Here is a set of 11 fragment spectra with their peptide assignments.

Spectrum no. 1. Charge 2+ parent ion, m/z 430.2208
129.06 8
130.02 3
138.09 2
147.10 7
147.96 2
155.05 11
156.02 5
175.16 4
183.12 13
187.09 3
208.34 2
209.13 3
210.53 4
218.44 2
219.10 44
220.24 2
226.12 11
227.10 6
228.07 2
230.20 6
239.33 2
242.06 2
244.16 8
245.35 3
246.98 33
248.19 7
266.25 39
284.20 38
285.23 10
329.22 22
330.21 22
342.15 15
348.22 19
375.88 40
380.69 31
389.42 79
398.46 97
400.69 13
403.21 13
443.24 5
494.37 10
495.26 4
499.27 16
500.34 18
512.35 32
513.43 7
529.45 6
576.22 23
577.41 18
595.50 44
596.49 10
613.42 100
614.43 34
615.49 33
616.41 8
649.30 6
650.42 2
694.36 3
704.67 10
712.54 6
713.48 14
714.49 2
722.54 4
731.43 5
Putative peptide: M[+15.9949]VTLDHK (prob. 99%)
Backbone bonds with an ion: 5 of 6 | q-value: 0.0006 | Taxon: Bacillus subtilis
Fragment ions:
147.10: y1 +K
284.20: y2 +H
512.35: y4 +LD
613.42: y5 +T
712.54: y6 +V
348.22: b3 +M[+15.9949]VT
576.22: b5 +LD
713.48: b6 +H
129.06: y1-18
266.25: y2-18
494.37: y4-18
694.36: y6-18
443.24: b4-18
219.10: a2
513.43: y4 13C
614.43: y5 13C
714.49: b6 13C

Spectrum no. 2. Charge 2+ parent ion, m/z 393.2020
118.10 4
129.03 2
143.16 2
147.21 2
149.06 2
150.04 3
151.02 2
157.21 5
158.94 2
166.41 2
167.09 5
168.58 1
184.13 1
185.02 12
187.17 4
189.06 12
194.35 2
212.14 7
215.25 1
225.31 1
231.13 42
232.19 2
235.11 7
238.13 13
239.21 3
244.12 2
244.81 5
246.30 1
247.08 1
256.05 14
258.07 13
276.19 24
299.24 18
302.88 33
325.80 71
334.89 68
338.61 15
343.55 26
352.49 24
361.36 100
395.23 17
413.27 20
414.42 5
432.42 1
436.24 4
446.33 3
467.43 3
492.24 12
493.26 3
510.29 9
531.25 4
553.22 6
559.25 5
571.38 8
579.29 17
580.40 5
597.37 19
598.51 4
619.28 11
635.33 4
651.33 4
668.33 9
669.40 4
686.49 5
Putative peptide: M[+15.9949]KHPSAV (prob. 95%)
Backbone bonds with an ion: 3 of 6 | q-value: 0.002 | Taxon: Bacillus subtilis
Fragment ions:
118.10: y1 +V
189.06: y2 +A
413.27: b3 +M[+15.9949]KH
597.37: b5 +PS
299.24: b5^2
668.33: b6 +A
334.89: b6^2
258.07: b2-18
395.23: b3-18
492.24: b4-18
579.29: b5-18
651.33: b6-17
276.19: y3 or b2
510.29: y5 or b4
414.42: b3 13C
598.51: b5 13C
669.40: b6 13C

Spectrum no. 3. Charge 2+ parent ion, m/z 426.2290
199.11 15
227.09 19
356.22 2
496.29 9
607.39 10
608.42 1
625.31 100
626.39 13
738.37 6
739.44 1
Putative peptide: IIEAYDK (prob. 98%)
Backbone bonds with an ion: 3 of 6 | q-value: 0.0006 | Taxon: Bacillus subtilis
Fragment ions:
496.29: y4
625.31: y5 +E
738.37: y6 +I
227.09: b2 +II
356.22: b3 +E
607.39: y5-18
199.11: a2
608.42: y5-18 13C
626.39: y5 13C
739.44: y6 13C

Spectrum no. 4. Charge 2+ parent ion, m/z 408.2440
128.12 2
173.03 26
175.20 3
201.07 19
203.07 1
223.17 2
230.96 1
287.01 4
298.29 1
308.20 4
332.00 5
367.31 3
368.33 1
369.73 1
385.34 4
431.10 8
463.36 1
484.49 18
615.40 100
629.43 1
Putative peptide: SIMVPLR (prob. 98%)
Backbone bonds with an ion: 4 of 6 | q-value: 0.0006 | Taxon: Bacillus subtilis
Fragment ions:
175.20: y1 +R
385.34: y3 +PL
484.49: y4 +V
615.40: y5 +M
308.20: y5^2
201.07: b2 +SI
332.00: b3 +M
431.10: b4 +V
367.31: y3-18
173.03: a2

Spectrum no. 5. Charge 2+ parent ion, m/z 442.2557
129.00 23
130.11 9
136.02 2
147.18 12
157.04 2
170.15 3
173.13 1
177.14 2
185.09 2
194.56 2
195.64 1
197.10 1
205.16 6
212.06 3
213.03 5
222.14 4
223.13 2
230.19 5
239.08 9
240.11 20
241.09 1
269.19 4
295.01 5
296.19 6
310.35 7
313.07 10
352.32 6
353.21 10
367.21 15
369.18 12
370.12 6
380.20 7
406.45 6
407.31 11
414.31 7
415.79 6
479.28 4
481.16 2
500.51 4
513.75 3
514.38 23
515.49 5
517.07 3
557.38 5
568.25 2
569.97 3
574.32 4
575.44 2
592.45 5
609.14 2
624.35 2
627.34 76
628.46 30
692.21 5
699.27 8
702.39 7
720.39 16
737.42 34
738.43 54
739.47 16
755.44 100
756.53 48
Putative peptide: KQLFGYK (prob. 99%)
Backbone bonds with an ion: 6 of 6 | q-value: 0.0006 | Taxon: Bacillus subtilis
Fragment ions:
147.18: y1 +K
310.35: y2 +Y
367.21: y3 +G
514.38: y4 +F
627.34: y5 +L
755.44: y6 +Q
574.32: b5
737.42: b6 +Y
738.43: y6-17
239.08: b2-18
240.11: b2-17
352.32: b3-18
353.21: b3-17
557.38: b5-17
720.39: b6-17
136.02: Y immonium
515.49: y4 13C
628.46: y5 13C
739.47: y6-17 13C
756.53: y6 13C

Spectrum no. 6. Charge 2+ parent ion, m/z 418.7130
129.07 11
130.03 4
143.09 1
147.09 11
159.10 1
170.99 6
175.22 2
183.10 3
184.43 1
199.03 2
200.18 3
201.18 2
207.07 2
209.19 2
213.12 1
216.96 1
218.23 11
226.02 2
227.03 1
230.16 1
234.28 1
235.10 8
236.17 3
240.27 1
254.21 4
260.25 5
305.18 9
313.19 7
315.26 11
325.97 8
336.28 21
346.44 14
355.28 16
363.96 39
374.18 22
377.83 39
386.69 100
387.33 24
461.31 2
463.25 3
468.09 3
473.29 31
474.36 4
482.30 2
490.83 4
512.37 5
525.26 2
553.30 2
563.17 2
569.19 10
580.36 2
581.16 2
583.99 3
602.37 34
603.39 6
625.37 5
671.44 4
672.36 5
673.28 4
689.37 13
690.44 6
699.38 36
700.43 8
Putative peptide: M[+15.9949]SEVNLK (prob. 99%)
Backbone bonds with an ion: 6 of 6 | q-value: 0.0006 | Taxon: Bacillus subtilis
Fragment ions:
147.09: y1 +K
260.25: y2 +L
374.18: y3 +N
473.29: y4 +V
602.37: y5 +E
689.37: y6 +S
235.10: b2 +M[+15.9949]S
363.96: b3 +E
463.25: b4 +V
129.07: y1-18
671.44: y6-18
336.28: y6-18^2 or a3
474.36: y4 13C
603.39: y5 13C

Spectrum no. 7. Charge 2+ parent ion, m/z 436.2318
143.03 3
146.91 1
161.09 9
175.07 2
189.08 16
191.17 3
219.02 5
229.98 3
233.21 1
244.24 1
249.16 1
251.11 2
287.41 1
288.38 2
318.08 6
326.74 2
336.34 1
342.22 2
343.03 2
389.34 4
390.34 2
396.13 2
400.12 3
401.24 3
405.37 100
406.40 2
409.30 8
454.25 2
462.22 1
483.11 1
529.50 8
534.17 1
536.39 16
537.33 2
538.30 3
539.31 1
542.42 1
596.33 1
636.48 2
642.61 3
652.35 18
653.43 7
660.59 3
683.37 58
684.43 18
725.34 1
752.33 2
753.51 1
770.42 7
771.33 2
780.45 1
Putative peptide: TSFFLEK (prob. 99%)
Backbone bonds with an ion: 4 of 6 | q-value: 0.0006 | Taxon: Bacillus subtilis
Fragment ions:
389.34: y3 +LEK
536.39: y4 +F
683.37: y5 +F
342.22: y5^2
770.42: y6 +S
189.08: b2 +TS
318.08: b3-18
161.09: a2
537.33: y4 13C
684.43: y5 13C
771.33: y6 13C

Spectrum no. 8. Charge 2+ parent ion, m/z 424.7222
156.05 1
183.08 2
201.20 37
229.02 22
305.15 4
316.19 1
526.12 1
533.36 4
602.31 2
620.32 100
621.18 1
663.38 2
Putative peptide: DISEVSAK (prob. 90%)
Backbone bonds with an ion: 3 of 7 | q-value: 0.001 | Taxon: Bacillus subtilis
Fragment ions:
305.15: y3 +SAK
533.36: y5 +EV
620.32: y6 +S
229.02: b2 +DI
316.19: b3 +S
602.31: y6-18
201.20: a2
621.18: y6 13C

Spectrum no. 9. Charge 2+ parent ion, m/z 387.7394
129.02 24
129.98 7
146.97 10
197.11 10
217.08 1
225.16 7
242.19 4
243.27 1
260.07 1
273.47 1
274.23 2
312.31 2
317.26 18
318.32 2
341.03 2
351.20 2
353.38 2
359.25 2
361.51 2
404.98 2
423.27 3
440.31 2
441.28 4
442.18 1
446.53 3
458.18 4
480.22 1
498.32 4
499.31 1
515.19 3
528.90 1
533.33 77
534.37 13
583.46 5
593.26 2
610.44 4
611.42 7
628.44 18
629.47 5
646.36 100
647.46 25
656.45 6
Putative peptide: KLSEGIK (prob. 99%)
Backbone bonds with an ion: 4 of 6 | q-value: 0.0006 | Taxon: Bacillus subtilis
Fragment ions:
146.97: y1 +K
317.26: y3 +GI
533.33: y5 +SE
646.36: y6 +L
458.18: b4
628.44: b6 +GI
129.02: y1-18
225.16: b2-17
441.28: b4-17
498.32: b5-17
610.44: b6-18
611.42: b6-17
442.18: b4-17 13C
499.31: b5-17 13C
534.37: y5 13C
647.46: y6 13C

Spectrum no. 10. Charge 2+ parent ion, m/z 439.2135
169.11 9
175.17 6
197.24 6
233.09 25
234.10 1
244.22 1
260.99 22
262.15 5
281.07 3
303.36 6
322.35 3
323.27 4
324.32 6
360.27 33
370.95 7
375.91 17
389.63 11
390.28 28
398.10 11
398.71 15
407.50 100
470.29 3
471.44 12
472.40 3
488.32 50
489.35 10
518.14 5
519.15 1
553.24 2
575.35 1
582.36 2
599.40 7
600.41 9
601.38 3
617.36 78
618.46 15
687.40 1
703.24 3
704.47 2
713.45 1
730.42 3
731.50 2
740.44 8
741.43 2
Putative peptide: M[+15.9949]LEQGQR (prob. 99%)
Backbone bonds with an ion: 6 of 6 | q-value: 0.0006 | Taxon: Bacillus subtilis
Fragment ions:
175.17: y1 +R
303.36: y2 +Q
360.27: y3 +G
488.32: y4 +Q
617.36: y5 +E
730.42: y6 +L
390.28: b3 +M[+15.9949]LE
518.14: b4 +Q
575.35: b5 +G
703.24: b6 +Q
470.29: y4-18
599.40: y5-18
600.41: y5-17
233.09: a2
489.35: y4 13C
519.15: b4 13C
601.38: y5-17 13C
618.46: y5 13C
731.50: y6 13C

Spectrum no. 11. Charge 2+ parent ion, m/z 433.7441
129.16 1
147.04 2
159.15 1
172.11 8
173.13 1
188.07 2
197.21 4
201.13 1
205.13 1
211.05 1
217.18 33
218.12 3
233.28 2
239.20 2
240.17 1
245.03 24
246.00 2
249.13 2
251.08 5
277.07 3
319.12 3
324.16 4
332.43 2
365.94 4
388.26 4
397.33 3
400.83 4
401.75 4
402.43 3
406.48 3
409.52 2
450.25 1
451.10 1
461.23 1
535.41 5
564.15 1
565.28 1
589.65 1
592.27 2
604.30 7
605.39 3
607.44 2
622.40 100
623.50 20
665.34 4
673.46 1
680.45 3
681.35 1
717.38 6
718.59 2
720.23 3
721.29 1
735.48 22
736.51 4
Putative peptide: MLSFLQK (prob. 99%)
Backbone bonds with an ion: 5 of 6 | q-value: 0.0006 | Taxon: Bacillus subtilis
Fragment ions:
147.04: y1 +K
388.26: y3 +LQ
535.41: y4 +F
622.40: y5 +S
735.48: y6 +L
245.03: b2 +ML
604.30: y5-18
717.38: y6-18
217.18: a2
623.50: y5 13C
736.51: y6 13C

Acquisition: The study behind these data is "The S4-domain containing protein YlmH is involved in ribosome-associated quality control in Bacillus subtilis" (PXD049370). Species of origin: Bacillus subtilis subsp. subtilis str. 168. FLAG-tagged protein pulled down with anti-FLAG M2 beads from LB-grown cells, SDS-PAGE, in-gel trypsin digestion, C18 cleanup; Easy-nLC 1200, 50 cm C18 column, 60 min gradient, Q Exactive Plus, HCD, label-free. Digestion: trypsin. What were the spectra measured on? Q Exactive Plus. Expect fragment mass errors of up to 0.5 m/z.